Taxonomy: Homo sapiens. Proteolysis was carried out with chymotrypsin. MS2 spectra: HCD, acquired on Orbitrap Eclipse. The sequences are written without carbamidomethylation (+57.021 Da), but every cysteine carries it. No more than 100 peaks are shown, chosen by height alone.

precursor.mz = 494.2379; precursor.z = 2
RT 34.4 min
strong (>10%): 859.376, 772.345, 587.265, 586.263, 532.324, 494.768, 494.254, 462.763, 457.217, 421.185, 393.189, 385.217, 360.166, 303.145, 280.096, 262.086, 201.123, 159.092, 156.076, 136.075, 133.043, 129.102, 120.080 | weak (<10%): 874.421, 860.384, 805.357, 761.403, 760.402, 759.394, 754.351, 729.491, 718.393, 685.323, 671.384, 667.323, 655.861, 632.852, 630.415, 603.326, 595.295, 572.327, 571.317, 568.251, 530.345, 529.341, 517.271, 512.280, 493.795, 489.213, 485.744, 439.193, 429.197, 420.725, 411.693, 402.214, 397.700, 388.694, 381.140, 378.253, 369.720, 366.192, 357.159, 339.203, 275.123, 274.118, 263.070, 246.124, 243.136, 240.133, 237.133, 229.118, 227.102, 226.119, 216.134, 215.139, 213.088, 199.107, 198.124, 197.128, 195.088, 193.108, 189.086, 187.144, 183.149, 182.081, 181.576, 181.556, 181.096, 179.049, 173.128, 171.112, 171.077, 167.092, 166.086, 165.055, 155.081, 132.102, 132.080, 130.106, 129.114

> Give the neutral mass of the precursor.
In daltons, 986.461, from (m/z − 1.00728) × 2.

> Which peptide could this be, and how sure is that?
KSWPEGHF 99%

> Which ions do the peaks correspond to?
586.263 [y5+]; 120.080 [imm. F]; 360.166 [y3+]; 303.145 [y2+]; 587.265 [y5+ isotope]; 421.185 [y7-H2O++]; 772.345 [y6+]; 159.092 [imm. W]; 859.376 [y7+]; 568.251 [y5-H2O+]; 667.323 [b6-H2O+]; 685.323 [b6+]; 166.086 [y1+]; 216.134 [b2+]; 199.107 [b2-NH3+]; 198.124 [b2-H2O+]; 860.384 [y7+ isotope]; 411.693 [b7++]; 489.213 [y4+]; 805.357 [b7-NH3+]; 402.214 [b3+]

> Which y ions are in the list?
y1, y2, y3, y4, y5, y6 and y7.

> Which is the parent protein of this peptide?
Activator of 90 kDa heat shock protein ATPase homolog 1 (AHSA1, O95433), residues 277 to 284.